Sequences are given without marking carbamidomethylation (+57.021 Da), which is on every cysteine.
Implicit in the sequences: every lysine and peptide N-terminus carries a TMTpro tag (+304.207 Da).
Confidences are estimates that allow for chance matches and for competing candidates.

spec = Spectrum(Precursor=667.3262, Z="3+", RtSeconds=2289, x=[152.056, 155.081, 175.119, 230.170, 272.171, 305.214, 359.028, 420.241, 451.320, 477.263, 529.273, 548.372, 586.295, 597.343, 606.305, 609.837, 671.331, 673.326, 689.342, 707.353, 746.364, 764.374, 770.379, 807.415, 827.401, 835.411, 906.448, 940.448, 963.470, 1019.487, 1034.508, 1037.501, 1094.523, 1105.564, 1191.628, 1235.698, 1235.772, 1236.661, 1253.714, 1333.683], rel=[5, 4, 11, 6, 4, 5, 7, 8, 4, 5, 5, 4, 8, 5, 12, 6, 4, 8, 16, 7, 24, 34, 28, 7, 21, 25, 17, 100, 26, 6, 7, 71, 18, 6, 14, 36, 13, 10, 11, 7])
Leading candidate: DGETGAAGPP(+15.99)GPSGPAGER (90%)
Mods: oxidation on P10
Theoretical neutral mass: 1998.9568 Da
Share of listed intensity explained: 76%
Backbone bonds with an ion: 15 of 18
Protein: Collagen alpha-1(II) chain (Col2a1, P28481)
Protein's organism: Mus musculus
Observed mass: 1998.957 Da
Order not shown by the fragments: P15-E18
Explained peaks: 940.45 = y10, 1037.50 = y11, 764.37 = b5, 770.38 = y8, 963.47 = b8, 835.41 = b6, 746.36 = b5-H2O, 827.40 = y9, 1094.52 = y12, 906.45 = b7, 689.34 = b4-H2O, 606.31 = b3, 175.12 = y1, 586.30 = y6, 420.24 = b1, 673.33 = y7, 707.35 = b4, 807.42 = a6, 1019.49 = y11-H2O, 305.21 = whole tag, 477.26 = b2, 529.27 = y5, 155.08 = int(GP)

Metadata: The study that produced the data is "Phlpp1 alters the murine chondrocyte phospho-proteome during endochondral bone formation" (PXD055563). This sample is of Mus musculus origin. The sample: material: chondrocytes; extract: phosphopeptide enriched (Fe-NTA); fraction: 05. Digestion enzyme: trypsin. Acquisition instrument: Orbitrap Fusion Lumos.